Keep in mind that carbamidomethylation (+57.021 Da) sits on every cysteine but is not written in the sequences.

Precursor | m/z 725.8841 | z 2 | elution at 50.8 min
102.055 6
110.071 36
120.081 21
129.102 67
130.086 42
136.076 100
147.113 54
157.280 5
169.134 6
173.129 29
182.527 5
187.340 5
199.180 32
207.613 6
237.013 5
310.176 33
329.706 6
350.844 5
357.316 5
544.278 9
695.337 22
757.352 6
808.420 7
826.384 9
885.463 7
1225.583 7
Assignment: ILDSHELVAYYK (99%)
Modified residues: none
Formula: C68H103N15O20
Theoretical neutral mass: 1449.7504 Da
Error: +2.2 ppm
Explained intensity: 76%
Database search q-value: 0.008
Taxon: Helicobacter pylori
Observed mass: 1449.754 Da
Order not shown by the fragments: I1-E6, A9-Y10
Annotation: {"102.055": "immonium E", "110.071": "immonium H", "129.102": "y(1)-H2O+", "130.086": "y(1)-NH3+", "136.076": "immonium Y", "147.113": "y(1)+", "199.180": "a(2)+", "310.176": "y(2)+", "544.278": "y(4)+", "695.337": "b(6)+", "808.420": "b(7)+"}

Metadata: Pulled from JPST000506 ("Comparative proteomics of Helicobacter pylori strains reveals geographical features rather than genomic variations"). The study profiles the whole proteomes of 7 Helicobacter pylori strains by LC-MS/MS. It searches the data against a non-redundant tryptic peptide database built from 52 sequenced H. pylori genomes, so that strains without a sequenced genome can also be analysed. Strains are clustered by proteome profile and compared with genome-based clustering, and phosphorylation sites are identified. Sample details: organism: Helicobacter pylori. The protein sample was treated with trypsin for digestion.